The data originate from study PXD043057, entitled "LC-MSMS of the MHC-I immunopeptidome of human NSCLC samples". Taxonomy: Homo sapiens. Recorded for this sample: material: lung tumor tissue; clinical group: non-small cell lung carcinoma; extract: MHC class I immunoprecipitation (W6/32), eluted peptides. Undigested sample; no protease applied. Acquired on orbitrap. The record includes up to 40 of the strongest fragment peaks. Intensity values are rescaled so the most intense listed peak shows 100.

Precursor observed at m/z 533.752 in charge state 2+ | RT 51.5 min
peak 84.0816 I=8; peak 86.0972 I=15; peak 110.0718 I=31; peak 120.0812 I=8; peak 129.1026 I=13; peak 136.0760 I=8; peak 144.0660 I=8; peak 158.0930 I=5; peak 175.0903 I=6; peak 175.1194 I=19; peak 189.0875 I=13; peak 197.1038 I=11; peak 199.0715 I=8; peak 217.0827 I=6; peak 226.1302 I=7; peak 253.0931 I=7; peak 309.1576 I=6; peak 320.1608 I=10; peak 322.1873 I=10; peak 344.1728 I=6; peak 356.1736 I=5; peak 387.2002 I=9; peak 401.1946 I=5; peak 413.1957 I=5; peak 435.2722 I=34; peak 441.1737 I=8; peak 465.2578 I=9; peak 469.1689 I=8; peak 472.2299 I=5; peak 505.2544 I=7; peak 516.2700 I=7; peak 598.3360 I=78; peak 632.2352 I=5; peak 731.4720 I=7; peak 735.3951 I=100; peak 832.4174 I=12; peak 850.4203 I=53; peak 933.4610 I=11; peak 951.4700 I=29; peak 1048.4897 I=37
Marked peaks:
- y1, 175.1194
- y3, 435.2722
- y4, 598.3360
- y5, 735.3951
- y6, 850.4203
- y7, 951.4700
- b2, 217.0827
- b4, 469.1689
- b5, 632.2352
- y1-NH3, 158.0930
- y6-H2O, 832.4174
- y7-H2O, 933.4610
- b2-H2O, 199.0715
- a2, 189.0875
- a4, 441.1737
- int(DH), 253.0931
- imm. L/I, 86.0972
- imm. H, 110.0718
- imm. F, 120.0812
- imm. Y, 136.0760
What it could be:
1. DTDHYFLR, 0.99
Modified residues: none | Bond coverage: 6 of 7 | From protein: GPI-anchor transamidase component PIGT (PIGT, Q969N2) | Organism: Homo sapiens | Precursor neutral mass: 1065.489 Da | Residues the ladder does not order: F6-L7